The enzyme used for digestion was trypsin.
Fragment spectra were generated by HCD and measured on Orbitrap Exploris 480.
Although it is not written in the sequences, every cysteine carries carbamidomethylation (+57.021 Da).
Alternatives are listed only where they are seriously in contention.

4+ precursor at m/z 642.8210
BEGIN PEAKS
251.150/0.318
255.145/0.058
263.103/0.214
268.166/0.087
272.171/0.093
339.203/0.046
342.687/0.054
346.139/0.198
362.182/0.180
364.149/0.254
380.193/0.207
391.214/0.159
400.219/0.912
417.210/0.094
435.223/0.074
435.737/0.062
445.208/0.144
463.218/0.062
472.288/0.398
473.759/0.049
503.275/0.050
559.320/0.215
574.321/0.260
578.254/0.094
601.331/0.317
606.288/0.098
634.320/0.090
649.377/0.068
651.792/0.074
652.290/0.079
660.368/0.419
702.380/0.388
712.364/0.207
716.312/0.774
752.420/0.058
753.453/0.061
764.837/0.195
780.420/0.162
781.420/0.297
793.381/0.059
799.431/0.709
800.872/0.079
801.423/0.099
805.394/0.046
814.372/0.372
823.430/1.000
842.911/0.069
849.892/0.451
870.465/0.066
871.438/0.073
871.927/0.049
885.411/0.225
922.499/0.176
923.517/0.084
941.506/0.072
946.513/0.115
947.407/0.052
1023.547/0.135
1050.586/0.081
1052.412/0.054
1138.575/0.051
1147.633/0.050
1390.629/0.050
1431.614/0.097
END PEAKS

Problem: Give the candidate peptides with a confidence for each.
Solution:
* HLEPEPEDAHFEPVAAPTESLPR | 0.90

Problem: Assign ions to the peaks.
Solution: 400.219 y_7 2+, 716.312 b_12 2+, 799.431 y_7, 849.892 b_15 2+, 472.288 y_4, 702.380 y_6, 814.372 b_14 2+, 251.150 b_2, 601.331 y_5, 781.420 y_7-H2O, 885.411 b_16 2+, 380.193 b_3, 764.837 b_13 2+, 362.182 b_3-H2O, 391.214 y_7-H2O 2+, 1023.547 y_10-NH3, 606.288 b_5, 1431.614 b_12, 578.254 b_10 2+, 272.171 y_2, 268.166 PVA internal, 652.290 b_11 2+ isotope, 651.792 b_11 2+, 941.506 y_9, 870.465 y_8, 435.737 y_8 2+, 255.145 y_2-NH3, 342.687 y_6-H2O 2+, 947.407 b_8, 339.203 PVAA internal

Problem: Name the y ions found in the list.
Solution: y2, y4, y5, y6, y7, y8 and y9.

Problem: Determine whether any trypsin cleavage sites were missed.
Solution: No, none.

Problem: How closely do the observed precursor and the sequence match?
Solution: The calculated value is m/z 642.8146, and the resulting error is +10.0 ppm.